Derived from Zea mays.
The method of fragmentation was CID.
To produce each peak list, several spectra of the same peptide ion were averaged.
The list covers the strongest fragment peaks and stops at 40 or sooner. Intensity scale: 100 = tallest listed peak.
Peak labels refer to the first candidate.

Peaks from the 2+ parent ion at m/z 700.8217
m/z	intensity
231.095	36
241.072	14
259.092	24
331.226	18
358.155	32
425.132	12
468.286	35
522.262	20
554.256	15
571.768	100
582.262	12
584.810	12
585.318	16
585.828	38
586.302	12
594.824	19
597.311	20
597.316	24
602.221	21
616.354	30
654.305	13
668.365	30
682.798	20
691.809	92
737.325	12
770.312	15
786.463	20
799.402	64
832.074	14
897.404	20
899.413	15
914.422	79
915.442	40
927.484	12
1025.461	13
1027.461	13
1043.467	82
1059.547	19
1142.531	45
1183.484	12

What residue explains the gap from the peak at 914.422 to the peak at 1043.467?
Taking the difference yields 129.045, in agreement with glutamate (E), residue mass 129.043.

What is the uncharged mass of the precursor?
Using (m/z − 1.00728) × 2, the mass is 1399.629 Da.

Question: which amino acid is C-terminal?
Lysine, written K.

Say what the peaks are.
331.226 = y3 +LAK, 468.286 = y4 +H, 597.316 = y5 +E, 668.365 = y6 +A, 799.402 = y7 +M, 914.422 = y8 +D, 1043.467 = y9 +E, 1142.531 = y10 +V, 571.768 = y10^2+, 259.092 = b2 +EE, 358.155 = b3 +V, 602.221 = b5 +ED, 1183.484 = b10, 897.404 = y8-NH3, 1025.461 = y9-H2O, 241.072 = b2-H2O, 231.095 = a2, 691.809 = p-H2O^2+

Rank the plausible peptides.
EEVEDMAEHLAK 0.99